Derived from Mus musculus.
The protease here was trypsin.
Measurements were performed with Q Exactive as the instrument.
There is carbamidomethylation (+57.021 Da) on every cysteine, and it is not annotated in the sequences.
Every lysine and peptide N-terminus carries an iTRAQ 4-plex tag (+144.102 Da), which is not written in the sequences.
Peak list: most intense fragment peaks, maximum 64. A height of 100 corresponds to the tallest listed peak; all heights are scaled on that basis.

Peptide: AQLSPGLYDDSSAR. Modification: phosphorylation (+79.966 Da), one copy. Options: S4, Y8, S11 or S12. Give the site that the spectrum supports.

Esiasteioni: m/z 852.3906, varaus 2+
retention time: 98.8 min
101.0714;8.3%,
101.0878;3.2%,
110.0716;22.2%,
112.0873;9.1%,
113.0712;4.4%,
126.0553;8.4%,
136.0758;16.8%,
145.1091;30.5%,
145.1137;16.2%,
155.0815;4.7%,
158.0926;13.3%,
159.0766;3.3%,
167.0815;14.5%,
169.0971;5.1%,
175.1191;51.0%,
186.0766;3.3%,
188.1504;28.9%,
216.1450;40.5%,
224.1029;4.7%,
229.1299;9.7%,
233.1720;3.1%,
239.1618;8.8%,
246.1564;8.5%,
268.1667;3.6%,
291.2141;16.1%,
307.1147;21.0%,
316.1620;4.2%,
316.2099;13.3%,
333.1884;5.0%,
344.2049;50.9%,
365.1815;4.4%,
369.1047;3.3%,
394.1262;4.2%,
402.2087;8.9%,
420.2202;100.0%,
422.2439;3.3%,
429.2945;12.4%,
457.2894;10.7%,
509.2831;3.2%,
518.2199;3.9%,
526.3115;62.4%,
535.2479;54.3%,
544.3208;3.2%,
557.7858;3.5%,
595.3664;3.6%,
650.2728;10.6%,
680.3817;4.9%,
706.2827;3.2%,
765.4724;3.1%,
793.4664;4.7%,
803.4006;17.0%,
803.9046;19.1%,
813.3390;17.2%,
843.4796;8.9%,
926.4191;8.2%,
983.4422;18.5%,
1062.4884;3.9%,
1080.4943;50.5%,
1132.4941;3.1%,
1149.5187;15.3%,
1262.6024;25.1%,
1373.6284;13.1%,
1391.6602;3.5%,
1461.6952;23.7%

The modification resides on S4; written in full, AQLS(ph)PGLYDDSSAR. The ion evidence from y_7 at 813.3390, y_9 at 983.4422 and y_10 at 1080.4943 matches a modified S4 and not a modification on Y8. y_4 at 420.2202, y_5 at 535.2479 and y_10 at 1080.4943 can be matched with the modification on S4, but not with it on S11. The fragment evidence, y_4 at 420.2202, y_5 at 535.2479 and y_10 at 1080.4943, agrees with S4 but not with S12.

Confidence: very strong
Explained peaks:
  101.0714 immonium Q
  112.0873 immonium R-NH3
  136.0758 immonium Y
  145.1091 intact tag
  155.0815 internal PG
  158.0926 y_1-NH3
  159.0766 internal SA
  175.1191 y_1
  188.1504 a_1
  216.1450 b_1
  229.1299 y_2-NH3
  246.1564 y_2
  268.1667 internal PGL
  316.1620 y_3-NH3
  316.2099 a_2
  333.1884 y_3
  344.2049 b_2
  394.1262 internal YDD
  402.2087 y_4-H2O
  420.2202 y_4
  429.2945 a_3
  457.2894 b_3
  518.2199 y_5-NH3
  526.3115 b_4-H3PO4
  535.2479 y_5
  650.2728 y_6
  680.3817 b_6-H3PO4
  793.4664 b_7-H3PO4
  803.4006 parent-H3PO4++
  803.9046 parent-H3PO4++ isotope
  813.3390 y_7
  926.4191 y_8
  983.4422 y_9
  1062.4884 y_10-H2O
  1080.4943 y_10
  1149.5187 y_11-H3PO4
  1262.6024 y_12-H3PO4